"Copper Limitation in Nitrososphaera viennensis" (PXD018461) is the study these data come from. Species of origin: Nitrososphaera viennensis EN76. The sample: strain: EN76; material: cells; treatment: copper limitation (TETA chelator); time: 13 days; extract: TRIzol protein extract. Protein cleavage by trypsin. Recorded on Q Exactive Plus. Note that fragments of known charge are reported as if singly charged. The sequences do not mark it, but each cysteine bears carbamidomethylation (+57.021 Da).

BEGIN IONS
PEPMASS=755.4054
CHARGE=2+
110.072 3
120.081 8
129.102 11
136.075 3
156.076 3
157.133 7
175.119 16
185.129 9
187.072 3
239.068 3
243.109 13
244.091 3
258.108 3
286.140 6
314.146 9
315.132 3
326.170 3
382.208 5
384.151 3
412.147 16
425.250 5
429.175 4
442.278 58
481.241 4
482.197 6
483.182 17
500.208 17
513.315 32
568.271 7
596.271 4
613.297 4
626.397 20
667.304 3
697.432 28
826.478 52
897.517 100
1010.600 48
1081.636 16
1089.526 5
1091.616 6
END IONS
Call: ADAGNALAEALAPAVR
Match confidence: high, 99%
PTMs: none
Chemical formula: C64H108N20O22
Calculated monoisotopic mass: 1508.7947 Da
Matched intensity: 87%
Cleavages seen: 12 of 15
From protein: Putative phosphoribosyl transferase (NVIE_010900, A0A060HFB3)
Position in protein: 47-62
Species: Nitrososphaera viennensis
Order not shown by the fragments: A1-D2, P13-V15
Annotated peaks:
m/z 897.517: y9
m/z 442.278: y4
m/z 826.478: y8
m/z 1010.600: y10
m/z 513.315: y5
m/z 697.432: y7
m/z 626.397: y6
m/z 483.182: b6-NH3
m/z 500.208: b6
m/z 1081.636: y11
m/z 412.147: b5-NH3
m/z 175.119: y1
m/z 243.109: internal AGN
m/z 314.146: internal AGNA
m/z 185.129: internal AL
m/z 157.133: internal AL-CO
m/z 482.197: b6-H2O
m/z 425.250: y4-NH3
m/z 429.175: b5
m/z 596.271: b7-NH3
m/z 613.297: b7
m/z 258.108: b3
m/z 315.132: b4
m/z 187.072: b2
m/z 667.304: b8-NH3